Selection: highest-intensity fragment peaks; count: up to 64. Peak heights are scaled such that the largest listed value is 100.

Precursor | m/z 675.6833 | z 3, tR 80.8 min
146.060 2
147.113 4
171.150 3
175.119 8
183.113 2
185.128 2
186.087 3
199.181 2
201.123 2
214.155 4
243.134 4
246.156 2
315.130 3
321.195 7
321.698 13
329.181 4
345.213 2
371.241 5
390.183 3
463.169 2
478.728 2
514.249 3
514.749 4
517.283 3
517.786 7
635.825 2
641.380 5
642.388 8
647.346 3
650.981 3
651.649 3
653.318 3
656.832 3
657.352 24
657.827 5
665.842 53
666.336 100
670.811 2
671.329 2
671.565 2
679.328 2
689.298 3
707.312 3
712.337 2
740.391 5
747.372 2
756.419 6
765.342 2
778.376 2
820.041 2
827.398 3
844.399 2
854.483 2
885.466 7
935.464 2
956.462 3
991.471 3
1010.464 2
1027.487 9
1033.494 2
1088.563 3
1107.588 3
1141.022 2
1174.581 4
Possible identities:
#1 KPQDPNFEAIEVPQSPTK, probability 90%
Theoretical neutral mass: 2024.0215 Da
Matched intensity: 18%
Cleavages seen: 8 of 17
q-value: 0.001
Protein match: Minichromosome maintenance protein 10 (MCM10, P32354)
Neutral mass: 2024.028 Da
Assigned peaks:
147.11,y1
329.18,y6^2
345.21,y3
478.73,b8^2
514.25,b9^2
657.35,y6
756.42,y7
827.40,b7
885.47,y8
956.46,b8
1010.46,b9-17
1027.49,b9

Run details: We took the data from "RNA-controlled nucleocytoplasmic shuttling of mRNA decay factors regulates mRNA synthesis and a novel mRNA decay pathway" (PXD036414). Source organism: Saccharomyces cerevisiae. Sample conditions: treatment: anti-FLAG pull-down (bait Xrn1-FLAG); extract: SDS-PAGE in-gel tryptic digest. For digestion, trypsin was used. The fragmentation method was HCD, and the measurements were made on Q Exactive.